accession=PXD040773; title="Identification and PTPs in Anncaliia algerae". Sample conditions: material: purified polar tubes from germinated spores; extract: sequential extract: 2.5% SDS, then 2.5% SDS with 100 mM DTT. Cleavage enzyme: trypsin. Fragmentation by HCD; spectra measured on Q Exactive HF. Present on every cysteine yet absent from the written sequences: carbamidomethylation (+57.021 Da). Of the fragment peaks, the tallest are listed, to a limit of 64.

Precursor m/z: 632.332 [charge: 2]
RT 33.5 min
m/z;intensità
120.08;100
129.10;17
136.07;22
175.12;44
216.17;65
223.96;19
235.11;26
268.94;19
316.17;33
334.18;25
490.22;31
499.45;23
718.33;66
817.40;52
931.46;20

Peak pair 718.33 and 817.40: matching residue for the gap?
That is a gap of 99.07, so it matches valine (V) (residue mass 99.07).

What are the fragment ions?
y1 (175.12), y4 (490.22), y6 (718.33), y7 (817.40), b3 (334.18), b3-H2O (316.17), int(SF) (235.11), F immonium (120.08)

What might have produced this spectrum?
VSFLVLDEADR (confidence 99%)

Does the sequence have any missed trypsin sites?
Missed cleavages: none.

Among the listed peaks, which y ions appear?
y1, y4, y6 and y7.

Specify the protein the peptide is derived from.
RNA helicase (H312_01872, A0A059F0M0), residues 245 to 255.